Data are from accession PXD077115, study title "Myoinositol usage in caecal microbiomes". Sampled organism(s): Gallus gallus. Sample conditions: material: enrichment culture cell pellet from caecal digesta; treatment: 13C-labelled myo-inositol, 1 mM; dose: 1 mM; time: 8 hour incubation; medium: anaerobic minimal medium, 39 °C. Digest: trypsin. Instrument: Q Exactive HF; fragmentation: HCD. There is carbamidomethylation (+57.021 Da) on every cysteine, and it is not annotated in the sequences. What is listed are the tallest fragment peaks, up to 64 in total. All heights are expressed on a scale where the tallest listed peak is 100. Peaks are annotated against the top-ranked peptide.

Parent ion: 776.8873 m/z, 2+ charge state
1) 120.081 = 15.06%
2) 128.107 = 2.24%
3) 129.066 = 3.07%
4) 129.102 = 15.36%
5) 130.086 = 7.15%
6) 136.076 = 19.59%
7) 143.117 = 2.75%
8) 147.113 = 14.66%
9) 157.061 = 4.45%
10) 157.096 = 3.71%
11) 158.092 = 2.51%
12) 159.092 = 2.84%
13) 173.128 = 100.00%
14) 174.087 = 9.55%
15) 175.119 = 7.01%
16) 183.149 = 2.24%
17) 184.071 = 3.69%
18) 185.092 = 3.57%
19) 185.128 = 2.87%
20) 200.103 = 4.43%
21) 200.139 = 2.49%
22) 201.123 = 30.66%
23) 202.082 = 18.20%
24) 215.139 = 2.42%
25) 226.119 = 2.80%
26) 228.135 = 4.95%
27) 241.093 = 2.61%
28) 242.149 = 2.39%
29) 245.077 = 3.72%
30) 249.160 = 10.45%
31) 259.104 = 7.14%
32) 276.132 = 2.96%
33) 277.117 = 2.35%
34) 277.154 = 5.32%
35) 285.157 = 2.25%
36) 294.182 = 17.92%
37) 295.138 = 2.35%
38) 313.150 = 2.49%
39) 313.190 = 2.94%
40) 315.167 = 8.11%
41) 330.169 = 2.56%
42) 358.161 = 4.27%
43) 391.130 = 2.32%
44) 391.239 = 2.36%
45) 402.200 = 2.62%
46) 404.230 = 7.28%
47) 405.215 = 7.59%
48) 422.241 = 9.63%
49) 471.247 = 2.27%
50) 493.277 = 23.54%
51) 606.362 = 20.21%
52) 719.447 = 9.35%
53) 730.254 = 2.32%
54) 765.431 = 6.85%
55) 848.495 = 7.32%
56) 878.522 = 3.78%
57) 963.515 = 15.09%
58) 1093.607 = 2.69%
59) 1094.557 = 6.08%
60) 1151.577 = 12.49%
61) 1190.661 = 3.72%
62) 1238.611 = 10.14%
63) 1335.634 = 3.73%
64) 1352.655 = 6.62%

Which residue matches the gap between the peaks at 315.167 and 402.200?
Taking the difference yields 87.033, in agreement with serine (S), residue mass 87.032.

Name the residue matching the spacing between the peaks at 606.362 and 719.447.
The match is leucine or isoleucine (L/I): gap 113.085, residue mass 113.084.

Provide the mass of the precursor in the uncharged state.
1551.760 Da, the result of (m/z minus 1.00728) times 2.

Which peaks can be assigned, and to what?
imm(F) at 120.081; y1-H2O at 129.102; y1-NH3 at 130.086; y1 at 147.113; a2 at 173.128; internal-NS-CO at 174.087; internal-NS-H2O at 184.071; internal-LA at 185.128; internal-AQ at 200.103; internal-LN-CO at 200.139; b2 at 201.123; internal-NS at 202.082; internal-LN at 228.135; internal-NSG-H2O at 241.093; internal-DE at 245.077; internal-NSG at 259.104; internal-QF at 276.132; y2-NH3 at 277.154; y2 at 294.182; internal-LAQ at 313.190; b3 at 315.167; internal-DEI at 358.161; internal-SGMD at 391.130; b4 at 402.200; y3-H2O at 404.230; y3-NH3 at 405.215; y3 at 422.241; internal-DEIL at 471.247; y4 at 493.277; y5 at 606.362; y6 at 719.447; y7 at 848.495; y8 at 963.515; y9 at 1094.557; y10 at 1151.577; y11 at 1238.611; y12-NH3 at 1335.634; y12 at 1352.655

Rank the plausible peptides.
SLNSGMDEILAQFK (secure, 99%)
Probable second peptide in the scan: LYSPSQIGAFVLMK/2 at m/z 777.42, with y3 at 391.239; y7 at 765.431; y8 at 878.522; y10 at 1093.607; y11 at 1190.661